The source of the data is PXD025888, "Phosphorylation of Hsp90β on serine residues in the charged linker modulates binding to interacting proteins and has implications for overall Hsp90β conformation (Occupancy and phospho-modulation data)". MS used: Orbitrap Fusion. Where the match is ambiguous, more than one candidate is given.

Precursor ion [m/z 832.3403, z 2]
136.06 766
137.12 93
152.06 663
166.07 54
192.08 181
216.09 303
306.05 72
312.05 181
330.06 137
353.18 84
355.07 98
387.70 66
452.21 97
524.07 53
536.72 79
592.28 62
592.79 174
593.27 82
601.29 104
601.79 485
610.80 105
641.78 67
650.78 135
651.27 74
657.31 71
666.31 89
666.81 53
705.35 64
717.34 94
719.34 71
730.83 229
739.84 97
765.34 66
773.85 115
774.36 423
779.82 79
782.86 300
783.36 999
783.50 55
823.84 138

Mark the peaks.
b(6) 705.35 | b(9)++ 536.72 | b(10)++ 593.27 | b(11)++ 650.78 | b(13)++ 779.82 | b(7)-H3PO4 774.36 | b(7)-H3PO4++ 387.70 | b(8)-H3PO4++ 452.21 | b(11)-H3PO4++ 601.79 | b(11)-H2O++ 641.78 | b(12)-H3PO4++ 666.31 | b(13)-H3PO4++ 730.83 | precursor-H3PO4++ 783.36 | precursor-NH3++ 823.84 | b(11)++ isotope 651.27 | b(12)-H3PO4++ isotope 666.81

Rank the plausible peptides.
1. ER[Label:13C(6)15N(4)]AR[Label:13C(6)15N(4)]GDS[Phospho]EALDEES	99%